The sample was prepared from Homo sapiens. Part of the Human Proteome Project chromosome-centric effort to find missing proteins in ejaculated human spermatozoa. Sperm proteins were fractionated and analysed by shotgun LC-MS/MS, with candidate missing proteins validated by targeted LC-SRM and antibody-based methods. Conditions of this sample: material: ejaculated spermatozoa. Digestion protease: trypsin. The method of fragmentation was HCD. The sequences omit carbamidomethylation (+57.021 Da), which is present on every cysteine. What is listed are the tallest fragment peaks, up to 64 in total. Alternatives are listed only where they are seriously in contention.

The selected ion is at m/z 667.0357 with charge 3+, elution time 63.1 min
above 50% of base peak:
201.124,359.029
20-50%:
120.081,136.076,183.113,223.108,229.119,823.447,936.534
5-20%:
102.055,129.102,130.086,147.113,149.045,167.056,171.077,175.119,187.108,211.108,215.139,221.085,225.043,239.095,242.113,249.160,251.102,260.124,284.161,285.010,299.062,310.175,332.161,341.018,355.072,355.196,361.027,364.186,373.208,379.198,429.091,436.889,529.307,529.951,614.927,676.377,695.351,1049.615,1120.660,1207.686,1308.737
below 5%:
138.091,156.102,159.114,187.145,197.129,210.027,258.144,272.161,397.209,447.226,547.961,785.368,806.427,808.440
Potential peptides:
  EVVSYLTSALLFFRPEK, firm, 99%
Calculated monoisotopic mass: 1998.0826 Da; Precursor error: +1.3 ppm; Intensity explained: 57%; Protein match: EF-hand calcium-binding domain-containing protein 10 (EFCAB10, A6NFE3)
Peak identities: a1+ 102.06, imm(F) 120.08, y1-H2O+ 129.10, y1-NH3+ 130.09, imm(Y) 136.08, y1+ 147.11, y3++ 187.11, int. LT-CO 187.15, int. LT-H2O 197.13, a2+ 201.12, b2-H2O+ 211.11, int. LT 215.14, int. SY-CO 223.11, b2+ 229.12, int. TSA-H2O 242.11, int. SY 251.10, y2-H2O+ 258.14, int. TSA 260.12, int. SAL 272.16, b3-H2O+ 310.18, y3-H2O+ 355.20, int. SYL 364.19, y3+ 373.21, b4-H2O+ 397.21, y4+ 529.31, y5+ 676.38, y6-NH3+ 806.43, y6+ 823.45, y7+ 936.53, y8+ 1049.62, y9+ 1120.66, y10+ 1207.69, y11+ 1308.74